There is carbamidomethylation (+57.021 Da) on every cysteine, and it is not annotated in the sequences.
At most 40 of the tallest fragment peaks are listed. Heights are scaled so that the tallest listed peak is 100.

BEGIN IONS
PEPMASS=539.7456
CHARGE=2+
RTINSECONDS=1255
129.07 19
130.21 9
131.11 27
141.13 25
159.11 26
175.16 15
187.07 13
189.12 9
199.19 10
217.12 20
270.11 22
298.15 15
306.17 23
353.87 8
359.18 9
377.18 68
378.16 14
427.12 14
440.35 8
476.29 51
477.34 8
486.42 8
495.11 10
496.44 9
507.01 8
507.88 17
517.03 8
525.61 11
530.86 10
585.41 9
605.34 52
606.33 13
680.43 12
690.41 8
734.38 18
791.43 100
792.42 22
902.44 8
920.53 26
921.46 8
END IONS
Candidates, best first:
#1 ASEGEEVAMR [firm, 99%]
Mods: none | Monoisotopic mass: 1077.4761 Da | Precursor neutral mass: 1077.477 Da | Residues the ladder does not order: A1-S2
Interpreted peaks: y1 = 175.16; y2 = 306.17; y3 = 377.18; y4 = 476.29; y5 = 605.34; y6 = 734.38; y7 = 791.43; y8 = 920.53; b2 = 159.11; y3-H2O = 359.18; y8-H2O = 902.44; b2-H2O = 141.13; b3-H2O = 270.11; a2 = 131.11; precursor-H2O++ = 530.86; y3 iso1 = 378.16; y4 iso1 = 477.34; y5 iso1 = 606.33; y7 iso1 = 792.42; y8 iso1 = 921.46

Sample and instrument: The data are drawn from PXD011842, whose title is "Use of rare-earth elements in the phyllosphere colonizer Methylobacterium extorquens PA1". Sample from Methylorubrum extorquens PA1. Sample conditions: strain: PA1; material: bacterial cells. Proteolysis: trypsin. Tandem mass spectra were obtained on Orbitrap Fusion by means of HCD fragmentation. The fragment scans are low resolution (about ±0.5 m/z).